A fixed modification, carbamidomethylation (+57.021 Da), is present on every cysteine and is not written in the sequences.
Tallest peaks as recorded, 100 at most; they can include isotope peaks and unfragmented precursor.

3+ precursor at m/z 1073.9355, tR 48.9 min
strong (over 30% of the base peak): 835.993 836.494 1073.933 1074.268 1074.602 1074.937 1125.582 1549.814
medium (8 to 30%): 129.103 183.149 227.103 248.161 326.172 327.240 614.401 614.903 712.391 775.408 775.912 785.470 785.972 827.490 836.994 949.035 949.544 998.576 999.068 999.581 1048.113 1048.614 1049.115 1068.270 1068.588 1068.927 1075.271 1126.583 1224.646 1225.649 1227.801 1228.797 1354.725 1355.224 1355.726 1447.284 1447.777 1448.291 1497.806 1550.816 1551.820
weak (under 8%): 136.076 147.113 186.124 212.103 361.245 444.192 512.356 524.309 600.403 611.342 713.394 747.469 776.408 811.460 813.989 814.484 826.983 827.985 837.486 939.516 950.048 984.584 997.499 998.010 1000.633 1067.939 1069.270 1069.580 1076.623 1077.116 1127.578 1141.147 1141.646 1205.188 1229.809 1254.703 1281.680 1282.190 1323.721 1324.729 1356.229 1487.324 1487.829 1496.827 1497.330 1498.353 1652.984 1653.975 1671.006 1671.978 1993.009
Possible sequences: {"KVVGKFSIRLVPNMTPEVVGEQVTSYLTK": "99%"}
Formula: C146H243N37O42S | Explained intensity: 84% | Order taken from the database: K1-V2, G4-K5, F6-V11, P12-M14, P16-E17
Fragment matches:
147.113 → y1
248.161 → y2
361.245 → y3
524.309 → y4
611.342 → y5
712.391 → y6
811.460 → y7
939.516 → y8
1125.582 → y10
1224.646 → y11
1323.721 → y12
1549.814 → y14
775.408 → y14++
1993.009 → y18
1354.725 → y24++
1447.284 → y26++
1496.827 → y27++
327.240 → b3
512.356 → b5
1227.801 → b11
614.401 → b11++
785.470 → b14++
835.993 → b15++
949.035 → b17++
998.576 → b18++
1048.113 → b19++
1076.623 → b20++
1141.147 → b21++
1205.188 → b22++
1254.703 → b23++
129.103 → y1-H2O
1652.984 → b15-H2O
826.983 → b15-H2O++
827.490 → b15-NH3++
1067.939 → precursor-H2O+++
1073.933 → precursor+++
186.124 → internal GK
212.103 → internal PN
227.103 → internal PE
326.172 → internal PEV
444.192 → internal PNMT
136.076 → imm. Y
614.903 → b11++ iso1
713.394 → y6 iso1
775.912 → y14++ iso1
776.408 → y14++ iso2
785.972 → b14++ iso1
827.985 → b15-NH3++ iso1
836.494 → b15++ iso1
836.994 → b15++ iso2
949.544 → b17++ iso1
950.048 → b17++ iso2
1048.614 → b19++ iso1
1049.115 → b19++ iso2
1068.270 → precursor-H2O+++ iso1
1074.268 → precursor+++ iso1
1074.602 → precursor+++ iso2
1074.937 → precursor+++ iso3
1077.116 → b20++ iso1
1126.583 → y10 iso1
1127.578 → y10 iso2
1141.646 → b21++ iso1
1225.649 → y11 iso1
1228.797 → b11 iso1
1229.809 → b11 iso2
1324.729 → y12 iso1
1355.224 → y24++ iso1
1355.726 → y24++ iso2
1356.229 → y24++ iso3
1447.777 → y26++ iso1
1448.291 → y26++ iso2
1497.330 → y27++ iso1
1550.816 → y14 iso1
1551.820 → y14 iso2
1653.975 → b15-H2O iso1

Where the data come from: Organism(s): Homo sapiens. Proteolysis: trypsin. Fragmented by HCD.